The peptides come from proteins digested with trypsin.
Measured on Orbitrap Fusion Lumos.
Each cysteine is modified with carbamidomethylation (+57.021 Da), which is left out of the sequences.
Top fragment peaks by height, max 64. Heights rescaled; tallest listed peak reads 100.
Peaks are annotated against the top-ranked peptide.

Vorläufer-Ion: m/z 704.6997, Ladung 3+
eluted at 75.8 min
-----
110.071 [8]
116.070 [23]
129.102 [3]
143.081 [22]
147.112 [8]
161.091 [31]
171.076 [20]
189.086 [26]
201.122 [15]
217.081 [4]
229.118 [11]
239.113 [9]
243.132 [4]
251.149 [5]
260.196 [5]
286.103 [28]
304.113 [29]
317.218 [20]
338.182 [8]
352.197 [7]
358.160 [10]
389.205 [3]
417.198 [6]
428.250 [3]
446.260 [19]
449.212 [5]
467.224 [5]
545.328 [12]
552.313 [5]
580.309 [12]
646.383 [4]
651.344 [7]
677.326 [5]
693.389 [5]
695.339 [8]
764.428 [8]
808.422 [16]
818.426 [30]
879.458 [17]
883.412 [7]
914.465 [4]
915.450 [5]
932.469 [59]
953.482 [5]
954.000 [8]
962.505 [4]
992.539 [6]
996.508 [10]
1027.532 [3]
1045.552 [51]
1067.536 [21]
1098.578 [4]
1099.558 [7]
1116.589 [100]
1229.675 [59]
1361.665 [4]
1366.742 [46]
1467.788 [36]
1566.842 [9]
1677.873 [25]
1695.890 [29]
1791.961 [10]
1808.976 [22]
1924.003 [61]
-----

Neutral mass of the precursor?
Neutral mass = 3 × (m/z − 1.00728) = 2111.077 Da.

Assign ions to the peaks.
y1 +K (147.11), y2 +L (260.20), y3 +G (317.22), y4 +E (446.26), y5 +V (545.33), y6 +T (646.38), y8 +DG (818.43), y9 +N (932.47), y10 +L (1045.55), y11 +A (1116.59), y12 +L (1229.68), y13 +H (1366.74), y14 +T (1467.79), y15 +V (1566.84), y16 +E (1695.89), y17 +L (1808.98), y18 +D (1924.00), y18++ (962.51), b2 +ST (189.09), b3 +D (304.11), b4 +L (417.20), b8 (883.41), b9 +L (996.51), b10 +A (1067.54), y1-H2O (129.10), y4-H2O (428.25), y9-H2O (914.47), y9-NH3 (915.45), y10-H2O (1027.53), y11-H2O (1098.58), y11-NH3 (1099.56), y16-H2O (1677.87), y17-NH3 (1791.96), y18-NH3++ (954.00), b2-H2O (171.08), b3-H2O (286.10), a2 (161.09), a4 (389.21), internal-VT (201.12), internal-TD (217.08), internal-DL (229.12), internal-TH (239.11), internal-LE (243.13), internal-HL (251.15), internal-VTH (338.18), internal-THL (352.20), internal-DLE (358.16), internal-EVTH (467.22), immonium H (110.07)

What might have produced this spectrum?
STDLEVTHLALNDGTVEGLK
Match probability: 99%

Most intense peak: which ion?
The peak at m/z 1116.589 is the ion y11, which here means the last 11 residues (ALNDGTVEGLK), charge 1+.